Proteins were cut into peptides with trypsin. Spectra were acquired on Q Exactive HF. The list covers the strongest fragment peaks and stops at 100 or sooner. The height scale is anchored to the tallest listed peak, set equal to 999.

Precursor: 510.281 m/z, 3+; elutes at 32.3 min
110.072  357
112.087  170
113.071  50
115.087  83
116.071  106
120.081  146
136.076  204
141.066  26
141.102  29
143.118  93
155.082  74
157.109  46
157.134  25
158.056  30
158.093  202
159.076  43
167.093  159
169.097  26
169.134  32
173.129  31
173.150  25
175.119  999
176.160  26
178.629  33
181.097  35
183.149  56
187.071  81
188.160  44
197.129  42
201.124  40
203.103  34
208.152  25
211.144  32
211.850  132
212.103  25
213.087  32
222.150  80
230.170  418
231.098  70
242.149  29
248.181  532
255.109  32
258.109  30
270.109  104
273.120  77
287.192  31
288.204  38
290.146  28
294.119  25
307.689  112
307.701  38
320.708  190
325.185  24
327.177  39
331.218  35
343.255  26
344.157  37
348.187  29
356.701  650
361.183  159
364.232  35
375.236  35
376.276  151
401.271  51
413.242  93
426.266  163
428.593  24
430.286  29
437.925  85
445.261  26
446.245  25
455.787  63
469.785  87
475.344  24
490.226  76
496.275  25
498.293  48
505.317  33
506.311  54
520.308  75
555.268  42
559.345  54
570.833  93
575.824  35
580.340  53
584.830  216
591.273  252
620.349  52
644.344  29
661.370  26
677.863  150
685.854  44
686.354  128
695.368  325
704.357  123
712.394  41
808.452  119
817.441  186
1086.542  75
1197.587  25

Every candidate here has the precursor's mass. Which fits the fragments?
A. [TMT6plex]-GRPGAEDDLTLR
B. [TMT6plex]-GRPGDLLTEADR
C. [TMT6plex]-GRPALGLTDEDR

B, i.e. [TMT6plex]-GRPGDLLTEADR.

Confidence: secure, 99%
Peak assignments: 112.087 -> Imm-R-NH3 | 155.082 -> int(PG) | 157.109 -> y1-H2O | 158.093 -> y1-NH3 | 159.076 -> int(AD-CO) | 175.119 -> y1 | 181.097 -> y3²⁺ | 187.071 -> int(AD) | 203.103 -> int(TE-CO) | 213.087 -> int(TE-H2O) | 222.150 -> b2²⁺ | 230.170 -> cleaved tag | 231.098 -> int(TE) | 270.109 -> int(PGD) | 273.120 -> y2-NH3 | 287.192 -> b1 | 290.146 -> y2 | 344.157 -> y3-NH3 | 348.187 -> b5-NH3²⁺ | 356.701 -> b5²⁺ | 361.183 -> y3 | 413.242 -> b6²⁺ | 426.266 -> b2-NH3 | 469.785 -> b7²⁺ | 490.226 -> y4 | 496.275 -> int(PGDLL) | 520.308 -> b8²⁺ | 575.824 -> b9-H2O²⁺ | 580.340 -> b4-NH3 | 584.830 -> b9²⁺ | 591.273 -> y5 | 620.349 -> b10²⁺ | 677.863 -> b11²⁺ | 686.354 -> y6-H2O | 695.368 -> b5-NH3 | 704.357 -> y6 | 712.394 -> b5 | 808.452 -> b6-NH3 | 817.441 -> y7 | 1086.542 -> y10